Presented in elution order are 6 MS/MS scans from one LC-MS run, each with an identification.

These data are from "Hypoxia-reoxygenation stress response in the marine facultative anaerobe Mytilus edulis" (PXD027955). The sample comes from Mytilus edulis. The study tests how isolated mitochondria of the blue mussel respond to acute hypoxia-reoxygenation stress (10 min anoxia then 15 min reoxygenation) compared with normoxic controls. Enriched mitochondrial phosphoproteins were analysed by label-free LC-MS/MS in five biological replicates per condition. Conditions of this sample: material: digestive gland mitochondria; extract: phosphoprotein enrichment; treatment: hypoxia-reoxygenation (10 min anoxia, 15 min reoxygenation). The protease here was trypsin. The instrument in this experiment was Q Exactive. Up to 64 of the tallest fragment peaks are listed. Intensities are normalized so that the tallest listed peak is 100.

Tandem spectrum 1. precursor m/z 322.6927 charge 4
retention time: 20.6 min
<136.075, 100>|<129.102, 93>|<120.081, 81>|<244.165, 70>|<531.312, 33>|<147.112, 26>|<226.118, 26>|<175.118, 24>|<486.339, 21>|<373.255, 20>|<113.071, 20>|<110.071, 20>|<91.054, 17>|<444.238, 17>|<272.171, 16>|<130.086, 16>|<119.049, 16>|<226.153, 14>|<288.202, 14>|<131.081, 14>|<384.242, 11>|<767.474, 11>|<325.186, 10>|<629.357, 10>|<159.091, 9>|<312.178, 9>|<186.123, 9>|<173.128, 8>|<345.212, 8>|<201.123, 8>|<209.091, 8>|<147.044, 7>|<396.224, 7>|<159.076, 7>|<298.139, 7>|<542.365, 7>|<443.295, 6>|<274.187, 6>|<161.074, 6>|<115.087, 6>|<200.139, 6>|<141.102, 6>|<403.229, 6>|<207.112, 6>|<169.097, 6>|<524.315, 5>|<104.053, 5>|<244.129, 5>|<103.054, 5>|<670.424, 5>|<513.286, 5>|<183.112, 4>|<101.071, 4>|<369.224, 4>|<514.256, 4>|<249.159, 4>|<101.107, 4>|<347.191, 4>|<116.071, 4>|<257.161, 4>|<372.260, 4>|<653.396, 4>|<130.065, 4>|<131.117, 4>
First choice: LYDKPQVAKPK with an M+1 precursor
Estimated probability: 99%
Peak annotations:
<136.075, 100> immonium Y|<129.102, 93> y1-H2O|<120.081, 81> none|<244.165, 70> y2|<531.312, 33> none|<147.112, 26> y1|<226.118, 26> none|<175.118, 24> none|<486.339, 21> none|<373.255, 20> none|<113.071, 20> none|<110.071, 20> none|<91.054, 17> none|<444.238, 17> none|<272.171, 16> none|<130.086, 16> y1-NH3|<119.049, 16> none|<226.153, 14> y2-H2O|<288.202, 14> none|<131.081, 14> none|<384.242, 11> y7 2+|<767.474, 11> y7|<325.186, 10> int. PQV|<629.357, 10> none|<159.091, 9> none|<312.178, 9> none|<186.123, 9> none|<173.128, 8> none|<345.212, 8> none|<201.123, 8> none|<209.091, 8> none|<147.044, 7> none|<396.224, 7> int. PQVA|<159.076, 7> none|<298.139, 7> none|<542.365, 7> y5|<443.295, 6> y4|<274.187, 6> none|<161.074, 6> none|<115.087, 6> none|<200.139, 6> none|<141.102, 6> none|<403.229, 6> none|<207.112, 6> none|<169.097, 6> none|<524.315, 5> int. PQVAK|<104.053, 5> none|<244.129, 5> none|<103.054, 5> none|<670.424, 5> y6|<513.286, 5> b9-H2O 2+|<183.112, 4> none|<101.071, 4> immonium Q|<369.224, 4> none|<514.256, 4> none|<249.159, 4> a2|<101.107, 4> immonium K|<347.191, 4> none|<116.071, 4> none|<257.161, 4> none|<372.260, 4> y3|<653.396, 4> y6-NH3|<130.065, 4> none|<131.117, 4> none

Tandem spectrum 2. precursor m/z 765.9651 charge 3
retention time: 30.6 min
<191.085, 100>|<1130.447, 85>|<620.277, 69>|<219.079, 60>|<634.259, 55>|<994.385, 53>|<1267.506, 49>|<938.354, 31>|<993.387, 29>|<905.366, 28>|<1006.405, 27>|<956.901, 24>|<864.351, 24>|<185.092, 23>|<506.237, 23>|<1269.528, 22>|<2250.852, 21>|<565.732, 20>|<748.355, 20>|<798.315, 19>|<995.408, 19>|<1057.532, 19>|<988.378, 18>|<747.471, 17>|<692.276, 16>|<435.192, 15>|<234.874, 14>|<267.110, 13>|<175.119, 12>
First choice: SMTTSQEM[+15.9949]DHHEEDNAMER with an M+2 precursor
Estimated probability: 85%
Peak annotations:
<191.085, 100> a2|<1130.447, 85> y9|<620.277, 69> y5|<219.079, 60> b2|<634.259, 55> y10 2+|<994.385, 53> y8 M+1|<1267.506, 49> y10|<938.354, 31> none|<993.387, 29> y8|<905.366, 28> none|<1006.405, 27> none|<956.901, 24> none|<864.351, 24> y7|<185.092, 23> none|<506.237, 23> y4|<1269.528, 22> none|<2250.852, 21> none|<565.732, 20> y9 2+|<748.355, 20> none|<798.315, 19> none|<995.408, 19> none|<1057.532, 19> none|<988.378, 18> none|<747.471, 17> none|<692.276, 16> none|<435.192, 15> none|<234.874, 14> none|<267.110, 13> int. HE|<175.119, 12> y1

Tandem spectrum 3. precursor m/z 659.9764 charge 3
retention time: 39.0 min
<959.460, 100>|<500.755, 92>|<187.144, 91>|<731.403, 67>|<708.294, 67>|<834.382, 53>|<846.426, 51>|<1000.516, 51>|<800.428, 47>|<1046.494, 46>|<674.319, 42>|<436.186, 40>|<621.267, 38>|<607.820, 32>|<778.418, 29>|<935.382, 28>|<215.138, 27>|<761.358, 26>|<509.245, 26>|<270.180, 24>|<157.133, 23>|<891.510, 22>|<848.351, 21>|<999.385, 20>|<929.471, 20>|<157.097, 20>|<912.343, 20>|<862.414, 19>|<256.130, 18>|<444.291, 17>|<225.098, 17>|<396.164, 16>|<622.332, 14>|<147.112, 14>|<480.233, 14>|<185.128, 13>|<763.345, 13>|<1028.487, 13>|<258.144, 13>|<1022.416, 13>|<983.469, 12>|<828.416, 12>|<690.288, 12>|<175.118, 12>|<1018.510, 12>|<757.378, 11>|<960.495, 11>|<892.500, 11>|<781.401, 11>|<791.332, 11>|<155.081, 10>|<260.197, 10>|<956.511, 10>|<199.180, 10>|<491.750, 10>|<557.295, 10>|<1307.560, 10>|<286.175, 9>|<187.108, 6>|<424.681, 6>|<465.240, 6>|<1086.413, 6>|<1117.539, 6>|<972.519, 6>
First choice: GVLISHGNLSSGM[+15.9949]SGQC[+57.0215]EK with an M+1 precursor
Estimated probability: 99%
Peak annotations:
<959.460, 100> none|<500.755, 92> none|<187.144, 91> none|<731.403, 67> none|<708.294, 67> y6|<834.382, 53> none|<846.426, 51> none|<1000.516, 51> none|<800.428, 47> none|<1046.494, 46> none|<674.319, 42> none|<436.186, 40> y3|<621.267, 38> y5|<607.820, 32> none|<778.418, 29> b8|<935.382, 28> y9-CH4SO|<215.138, 27> none|<761.358, 26> none|<509.245, 26> none|<270.180, 24> b3|<157.133, 23> none|<891.510, 22> b9|<848.351, 21> y8-CH4SO|<999.385, 20> y9|<929.471, 20> none|<157.097, 20> b2|<912.343, 20> y8|<862.414, 19> none|<256.130, 18> none|<444.291, 17> none|<225.098, 17> none|<396.164, 16> int. SHGN|<622.332, 14> none|<147.112, 14> y1|<480.233, 14> none|<185.128, 13> none|<763.345, 13> none|<1028.487, 13> none|<258.144, 13> y2-H2O|<1022.416, 13> y10-CH4SO|<983.469, 12> none|<828.416, 12> none|<690.288, 12> y6-H2O|<175.118, 12> none|<1018.510, 12> none|<757.378, 11> none|<960.495, 11> none|<892.500, 11> none|<781.401, 11> none|<791.332, 11> y7-CH4SO|<155.081, 10> none|<260.197, 10> none|<956.511, 10> none|<199.180, 10> none|<491.750, 10> none|<557.295, 10> none|<1307.560, 10> none|<286.175, 9> none|<187.108, 6> none|<424.681, 6> none|<465.240, 6> none|<1086.413, 6> y10|<1117.539, 6> none|<972.519, 6> none

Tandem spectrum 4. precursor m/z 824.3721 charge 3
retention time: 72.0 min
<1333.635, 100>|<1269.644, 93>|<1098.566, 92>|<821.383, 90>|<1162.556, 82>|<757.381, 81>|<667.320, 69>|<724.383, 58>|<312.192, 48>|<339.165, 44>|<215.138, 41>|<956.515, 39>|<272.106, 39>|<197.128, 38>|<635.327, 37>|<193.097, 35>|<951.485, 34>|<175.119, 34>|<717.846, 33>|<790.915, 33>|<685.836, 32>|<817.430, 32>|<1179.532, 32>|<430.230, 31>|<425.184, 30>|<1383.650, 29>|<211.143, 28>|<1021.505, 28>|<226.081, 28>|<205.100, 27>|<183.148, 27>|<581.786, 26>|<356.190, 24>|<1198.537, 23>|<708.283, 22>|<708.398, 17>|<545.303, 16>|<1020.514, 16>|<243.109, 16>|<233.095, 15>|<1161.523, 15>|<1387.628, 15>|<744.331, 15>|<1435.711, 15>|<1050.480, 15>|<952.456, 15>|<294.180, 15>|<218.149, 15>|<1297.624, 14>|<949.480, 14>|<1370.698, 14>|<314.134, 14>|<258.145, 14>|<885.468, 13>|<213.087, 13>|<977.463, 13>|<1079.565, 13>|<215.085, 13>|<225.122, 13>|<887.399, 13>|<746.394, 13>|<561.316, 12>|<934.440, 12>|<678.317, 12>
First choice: MTGYEDEPITPTDAKPDM[+15.9949]SSLR with an M+1 precursor
Estimated probability: 90%
Peak annotations:
<1333.635, 100> y12|<1269.644, 93> y12-CH4SO|<1098.566, 92> none|<821.383, 90> y7|<1162.556, 82> none|<757.381, 81> y7-CH4SO|<667.320, 69> y12 2+|<724.383, 58> none|<312.192, 48> int. PIT|<339.165, 44> none|<215.138, 41> none|<956.515, 39> y9-CH4SO|<272.106, 39> b3-H2O|<197.128, 38> none|<635.327, 37> y12-CH4SO 2+|<193.097, 35> none|<951.485, 34> none|<175.119, 34> y1|<717.846, 33> y13 2+|<790.915, 33> none|<685.836, 32> none|<817.430, 32> none|<1179.532, 32> none|<430.230, 31> none|<425.184, 30> none|<1383.650, 29> none|<211.143, 28> none|<1021.505, 28> none|<226.081, 28> none|<205.100, 27> a2|<183.148, 27> none|<581.786, 26> none|<356.190, 24> none|<1198.537, 23> none|<708.283, 22> none|<708.398, 17> none|<545.303, 16> y5-CH4SO|<1020.514, 16> y9|<243.109, 16> none|<233.095, 15> b2|<1161.523, 15> y21-NH3 2+|<1387.628, 15> none|<744.331, 15> none|<1435.711, 15> none|<1050.480, 15> none|<952.456, 15> none|<294.180, 15> int. PIT-H2O|<218.149, 15> none|<1297.624, 14> none|<949.480, 14> y8|<1370.698, 14> y13-CH4SO|<314.134, 14> int. PTD|<258.145, 14> none|<885.468, 13> none|<213.087, 13> none|<977.463, 13> none|<1079.565, 13> none|<215.085, 13> b2-H2O|<225.122, 13> none|<887.399, 13> none|<746.394, 13> none|<561.316, 12> none|<934.440, 12> none|<678.317, 12> none

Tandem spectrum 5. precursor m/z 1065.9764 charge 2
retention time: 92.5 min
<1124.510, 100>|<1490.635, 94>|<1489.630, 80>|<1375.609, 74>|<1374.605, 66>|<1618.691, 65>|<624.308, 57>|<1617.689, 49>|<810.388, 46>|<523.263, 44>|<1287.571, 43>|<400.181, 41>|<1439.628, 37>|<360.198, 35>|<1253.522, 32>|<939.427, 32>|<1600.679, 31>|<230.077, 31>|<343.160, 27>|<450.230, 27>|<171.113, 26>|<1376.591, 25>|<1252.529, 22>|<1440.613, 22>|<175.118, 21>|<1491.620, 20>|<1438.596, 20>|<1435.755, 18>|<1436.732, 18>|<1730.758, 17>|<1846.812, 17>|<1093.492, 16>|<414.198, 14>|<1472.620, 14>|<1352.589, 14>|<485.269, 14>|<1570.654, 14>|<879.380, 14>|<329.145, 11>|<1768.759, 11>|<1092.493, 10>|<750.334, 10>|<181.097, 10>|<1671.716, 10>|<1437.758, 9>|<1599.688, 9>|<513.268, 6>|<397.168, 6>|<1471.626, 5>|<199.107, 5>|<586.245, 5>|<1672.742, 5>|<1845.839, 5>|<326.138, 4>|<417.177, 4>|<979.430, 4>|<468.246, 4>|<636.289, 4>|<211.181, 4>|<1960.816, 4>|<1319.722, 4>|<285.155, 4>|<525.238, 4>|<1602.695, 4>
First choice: AVNDLQDSYGQEWTYGQR with an M+1 precursor
Estimated probability: 90%
Peak annotations:
<1124.510, 100> y9|<1490.635, 94> y12 M+1|<1489.630, 80> y12|<1375.609, 74> y11 M+1|<1374.605, 66> y11|<1618.691, 65> y13 M+1|<624.308, 57> y5|<1617.689, 49> y13|<810.388, 46> y6|<523.263, 44> y4|<1287.571, 43> y10|<400.181, 41> b4|<1439.628, 37> none|<360.198, 35> y3|<1253.522, 32> none|<939.427, 32> y7|<1600.679, 31> y13-H2O M+1|<230.077, 31> int. ND|<343.160, 27> int. NDL|<450.230, 27> none|<171.113, 26> b2|<1376.591, 25> none|<1252.529, 22> none|<1440.613, 22> none|<175.118, 21> y1|<1491.620, 20> none|<1438.596, 20> none|<1435.755, 18> none|<1436.732, 18> none|<1730.758, 17> y14|<1846.812, 17> none|<1093.492, 16> none|<414.198, 14> none|<1472.620, 14> y12-H2O M+1|<1352.589, 14> none|<485.269, 14> a5|<1570.654, 14> none|<879.380, 14> none|<329.145, 11> int. VND|<1768.759, 11> none|<1092.493, 10> none|<750.334, 10> none|<181.097, 10> none|<1671.716, 10> none|<1437.758, 9> none|<1599.688, 9> y13-H2O|<513.268, 6> b5|<397.168, 6> none|<1471.626, 5> y12-H2O|<199.107, 5> none|<586.245, 5> none|<1672.742, 5> none|<1845.839, 5> none|<326.138, 4> none|<417.177, 4> int. EWT|<979.430, 4> none|<468.246, 4> none|<636.289, 4> none|<211.181, 4> none|<1960.816, 4> none|<1319.722, 4> none|<285.155, 4> b3|<525.238, 4> none|<1602.695, 4> none

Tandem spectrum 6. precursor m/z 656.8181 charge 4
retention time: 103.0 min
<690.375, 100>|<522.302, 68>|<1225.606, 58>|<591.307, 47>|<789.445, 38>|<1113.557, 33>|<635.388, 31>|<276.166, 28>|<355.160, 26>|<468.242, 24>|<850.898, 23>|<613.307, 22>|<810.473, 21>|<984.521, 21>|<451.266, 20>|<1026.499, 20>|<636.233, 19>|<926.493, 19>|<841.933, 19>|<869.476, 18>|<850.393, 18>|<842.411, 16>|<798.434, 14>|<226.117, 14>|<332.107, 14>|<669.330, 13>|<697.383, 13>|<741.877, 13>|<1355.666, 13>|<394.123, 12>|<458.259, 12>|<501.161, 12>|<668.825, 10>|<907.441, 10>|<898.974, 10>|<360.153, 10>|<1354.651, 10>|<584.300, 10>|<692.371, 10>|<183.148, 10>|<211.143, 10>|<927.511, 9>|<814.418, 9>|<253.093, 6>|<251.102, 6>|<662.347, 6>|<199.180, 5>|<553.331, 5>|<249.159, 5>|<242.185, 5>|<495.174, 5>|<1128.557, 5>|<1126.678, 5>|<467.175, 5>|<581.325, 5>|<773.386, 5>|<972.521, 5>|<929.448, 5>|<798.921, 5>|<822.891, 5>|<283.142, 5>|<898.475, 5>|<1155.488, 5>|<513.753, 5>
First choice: WTDDYFISLKEPSDHVVSVETR with an M+1 precursor
Estimated probability: 90%
Peak annotations:
<690.375, 100> y6|<522.302, 68> none|<1225.606, 58> y11|<591.307, 47> y5|<789.445, 38> y7|<1113.557, 33> none|<635.388, 31> none|<276.166, 28> y2|<355.160, 26> none|<468.242, 24> none|<850.898, 23> none|<613.307, 22> y11 2+|<810.473, 21> none|<984.521, 21> none|<451.266, 20> none|<1026.499, 20> none|<636.233, 19> none|<926.493, 19> y8|<841.933, 19> y15 2+|<869.476, 18> none|<850.393, 18> none|<842.411, 16> none|<798.434, 14> none|<226.117, 14> none|<332.107, 14> int. TDD|<669.330, 13> y12-H2O 2+ M+1|<697.383, 13> none|<741.877, 13> y13 2+|<1355.666, 13> none|<394.123, 12> int. DDY|<458.259, 12> int. SLKE|<501.161, 12> none|<668.825, 10> y12-H2O 2+|<907.441, 10> none|<898.974, 10> y16 2+ M+1|<360.153, 10> none|<1354.651, 10> y12|<584.300, 10> none|<692.371, 10> none|<183.148, 10> none|<211.143, 10> none|<927.511, 9> none|<814.418, 9> none|<253.093, 6> none|<251.102, 6> none|<662.347, 6> none|<199.180, 5> none|<553.331, 5> none|<249.159, 5> none|<242.185, 5> none|<495.174, 5> none|<1128.557, 5> y10|<1126.678, 5> none|<467.175, 5> none|<581.325, 5> none|<773.386, 5> none|<972.521, 5> none|<929.448, 5> none|<798.921, 5> none|<822.891, 5> none|<283.142, 5> none|<898.475, 5> y16 2+|<1155.488, 5> none|<513.753, 5> none